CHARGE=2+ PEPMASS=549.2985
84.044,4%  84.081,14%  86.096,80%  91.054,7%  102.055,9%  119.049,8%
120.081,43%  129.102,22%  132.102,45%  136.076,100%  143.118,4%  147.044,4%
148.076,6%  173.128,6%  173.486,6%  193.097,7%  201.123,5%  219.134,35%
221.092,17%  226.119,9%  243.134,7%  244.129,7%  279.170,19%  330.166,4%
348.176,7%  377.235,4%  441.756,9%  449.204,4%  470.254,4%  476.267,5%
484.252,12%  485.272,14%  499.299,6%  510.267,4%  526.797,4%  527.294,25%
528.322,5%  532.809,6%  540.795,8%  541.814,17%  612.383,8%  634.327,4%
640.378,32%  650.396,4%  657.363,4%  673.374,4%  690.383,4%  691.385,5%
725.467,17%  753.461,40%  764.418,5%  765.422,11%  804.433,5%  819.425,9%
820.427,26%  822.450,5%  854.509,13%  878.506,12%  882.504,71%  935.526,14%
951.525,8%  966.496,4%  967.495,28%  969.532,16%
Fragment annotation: E-H2O immonium (84.04), K-NH3 immonium (84.08), L/I immonium (86.10), E immonium (102.06), F immonium (120.08), y1 (132.10), Y immonium (136.08), a2 (193.10), b2 (221.09), y2 (279.17), b4 (449.20), b6 (690.38), y6 (764.42), b7 (819.43), b8 (966.50)
Candidates, best first:
* YGLDKIEFL, probability 99%
Monoisotopic mass: 1096.5805 Da; Mass error: +1.8 ppm; Explained intensity: 38%; Backbone bonds with an ion: 6 of 8; Residues the ladder does not order: Y1-G2, K5-I6

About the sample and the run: The biological material was derived from Homo sapiens. Digestion enzyme: none used. Spectra were acquired by HCD fragmentation; the instrument was Orbitrap Fusion.